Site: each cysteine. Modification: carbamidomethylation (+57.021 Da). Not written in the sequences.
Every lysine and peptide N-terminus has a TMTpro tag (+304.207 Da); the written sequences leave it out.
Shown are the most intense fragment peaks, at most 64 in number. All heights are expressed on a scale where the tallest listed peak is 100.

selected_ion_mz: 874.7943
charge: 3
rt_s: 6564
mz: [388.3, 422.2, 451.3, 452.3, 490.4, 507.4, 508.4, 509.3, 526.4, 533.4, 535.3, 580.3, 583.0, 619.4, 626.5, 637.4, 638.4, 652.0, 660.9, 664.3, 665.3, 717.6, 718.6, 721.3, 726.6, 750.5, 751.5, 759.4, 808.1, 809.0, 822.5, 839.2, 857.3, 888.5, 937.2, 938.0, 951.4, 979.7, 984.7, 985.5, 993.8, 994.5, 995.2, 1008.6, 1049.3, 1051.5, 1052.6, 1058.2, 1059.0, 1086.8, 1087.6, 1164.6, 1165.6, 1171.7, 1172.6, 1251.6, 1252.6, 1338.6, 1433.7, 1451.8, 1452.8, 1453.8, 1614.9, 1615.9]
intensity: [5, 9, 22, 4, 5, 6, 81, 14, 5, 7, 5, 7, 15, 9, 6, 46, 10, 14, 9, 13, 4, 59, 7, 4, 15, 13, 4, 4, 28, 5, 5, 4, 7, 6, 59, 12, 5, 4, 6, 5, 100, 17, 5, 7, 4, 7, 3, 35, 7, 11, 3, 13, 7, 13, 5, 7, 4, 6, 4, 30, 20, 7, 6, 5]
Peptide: DLPEEYLSSIYEEIEGK
P(correct): 0.99
Alternative assignments: n/a
PTMs: only the fixed ones | Elemental formula: C106[13C]14H186N20[15N]4O40 | Theoretical neutral mass: 2621.3609 Da | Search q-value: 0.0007 | Protein match: Brefeldin A-inhibited guanine nucleotide-exchange protein 2 (ARFGEF2, Q9Y6D5) | Protein's organism: Homo sapiens | Neutral mass: 2621.361 Da | Stretches of unproven order: D1-L2, P3-E4
Peak identities: b14^2+ 993.8, y2 508.4, b10-H2O^2+ 717.6, b13^2+ 937.2, y3 637.4, b15^2+ 1058.2, b10 1451.8, b11^2+ 808.1, y1 451.3, b10 M+1 1452.8, b7^2+ 583.0, b10^2+ 726.6, y2 M+1 509.3, b7 1164.6, y4 750.5, y7 1171.7, b16^2+ 1086.8, y3 M+1 638.4, b9-H2O^2+ 660.9, y3-H2O 619.4, b2 533.4, y6 1008.6, b6 1051.5, b8 1251.6, b7 M+1 1165.6, b5 888.5, b8^2+ 626.5, b14-H2O^2+ 984.7, b9 1338.6, b11 1614.9, y7 M+1 1172.6, y2-H2O 490.4, b11 M+1 1615.9, b8 M+1 1252.6, b10-H2O 1433.7, b4 759.4, y4 M+1 751.5, y1 M+1 452.3, b6 M+1 1052.6

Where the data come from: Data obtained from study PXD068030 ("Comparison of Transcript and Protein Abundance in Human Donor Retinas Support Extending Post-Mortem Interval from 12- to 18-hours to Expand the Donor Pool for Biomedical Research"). Sample: Homo sapiens. Proteins were subjected to digestion with trypsin. These are CID spectra acquired on Orbitrap Eclipse. Fragment m/z values are accurate only to about 0.5.